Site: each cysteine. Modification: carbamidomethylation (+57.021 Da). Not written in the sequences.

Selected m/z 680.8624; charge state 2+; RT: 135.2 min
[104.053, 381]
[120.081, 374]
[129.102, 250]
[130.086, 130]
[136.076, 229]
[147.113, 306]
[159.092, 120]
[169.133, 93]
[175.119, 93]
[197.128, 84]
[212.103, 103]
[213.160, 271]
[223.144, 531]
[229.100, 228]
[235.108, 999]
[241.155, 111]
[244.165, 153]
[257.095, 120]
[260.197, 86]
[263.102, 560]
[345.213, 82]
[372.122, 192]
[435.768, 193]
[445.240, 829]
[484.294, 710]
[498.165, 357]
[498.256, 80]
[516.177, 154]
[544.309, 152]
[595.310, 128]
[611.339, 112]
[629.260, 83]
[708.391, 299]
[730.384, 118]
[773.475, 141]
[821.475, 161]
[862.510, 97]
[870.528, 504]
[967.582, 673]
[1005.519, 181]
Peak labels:
- y1, 147.113
- y2, 260.197
- y7, 773.475
- y8, 870.528
- y8²⁺, 435.768
- y9, 967.582
- y9²⁺, 484.294
- b2, 263.102
- y1-H2O, 129.102
- y1-NH3, 130.086
- a2, 235.108
- int(MP), 229.100
- int(PGLTE), 498.256
- int(PPGLTE), 595.310
- int(PGLTEI), 611.339
- imm. M, 104.053
- imm. F, 120.081
Proposed peptides:
1) DFMPPGLTEIIK - very high
Modified residues: none
Molecular formula: C63H101N13O18S
Calculated monoisotopic mass: 1359.7108 Da
Precursor mass error: -0.4 ppm
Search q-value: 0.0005
Observed mass: 1359.710 Da
Order not fixed by the main ion series: D1-F2, G6-I10

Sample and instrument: Organism: Dicentrarchus labrax. Conditions of this sample: material: liver; time: 85 days of feeding. Enzyme: trypsin. Instrument used: Q Exactive.